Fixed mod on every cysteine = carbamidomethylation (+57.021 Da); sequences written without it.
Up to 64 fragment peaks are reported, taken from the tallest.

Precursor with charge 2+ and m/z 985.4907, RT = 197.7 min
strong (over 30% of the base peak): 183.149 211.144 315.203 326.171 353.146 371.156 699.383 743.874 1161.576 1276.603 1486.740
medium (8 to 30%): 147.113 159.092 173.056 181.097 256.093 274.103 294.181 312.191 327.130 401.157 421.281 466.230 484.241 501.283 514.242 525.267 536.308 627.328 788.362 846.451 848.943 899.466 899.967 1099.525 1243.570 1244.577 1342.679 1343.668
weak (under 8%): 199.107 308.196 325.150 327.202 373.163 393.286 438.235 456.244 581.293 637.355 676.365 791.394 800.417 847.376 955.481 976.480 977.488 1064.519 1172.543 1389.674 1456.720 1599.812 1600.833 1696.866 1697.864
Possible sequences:
1) (carb)-ETPLPIDPSMFPTWPAK	0.99
Modifications: carbamylation on the N-terminus
Precursor mass error: +0.7 ppm
Matched intensity: 85%
Bonds covered: 14 of 16
Precursor neutral mass: 1968.967 Da
Peak assignments:
m/z 147.113: y1+
m/z 159.092: Imm-W
m/z 173.056: b1+
m/z 181.097: int. TP-H2O
m/z 183.149: int. PL-CO
m/z 199.107: int. TP
m/z 211.144: int. PL
m/z 256.093: b2-H2O+
m/z 274.103: b2+
m/z 294.181: int. TPL-H2O
m/z 308.196: int. PLP
m/z 312.191: int. TPL
m/z 315.203: y3+
m/z 326.171: int. PID
m/z 353.146: b3-H2O+
m/z 371.156: b3+
m/z 421.281: int. PLPI
m/z 456.244: a4+
m/z 466.230: b4-H2O+
m/z 484.241: b4+
m/z 501.283: y4+
m/z 536.308: int. PLPID
m/z 581.293: b5+
m/z 676.365: b6-H2O+
m/z 699.383: y6+
m/z 743.874: y13++
m/z 791.394: b7-H2O+
m/z 800.417: y14++
m/z 846.451: y7+
m/z 848.943: y15++
m/z 899.466: y16++
m/z 899.967: y16++ isotope
m/z 976.480: parent-H2O++
m/z 977.488: y8+
m/z 1064.519: y9+
m/z 1161.576: y10+
m/z 1276.603: y11+
m/z 1486.740: y13+
m/z 1599.812: y14+
m/z 1696.866: y15+
m/z 1697.864: y15+ isotope

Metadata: Organism(s): Homo sapiens. The sample: material: cells; strain: 143B.TK- and its rho0 derivative (mixed); method: SILAC labelling, Q Exactive; silac mix: rho0 cells versus parental 143B.TK- cells. The sample was digested using trypsin. The method of fragmentation was HCD.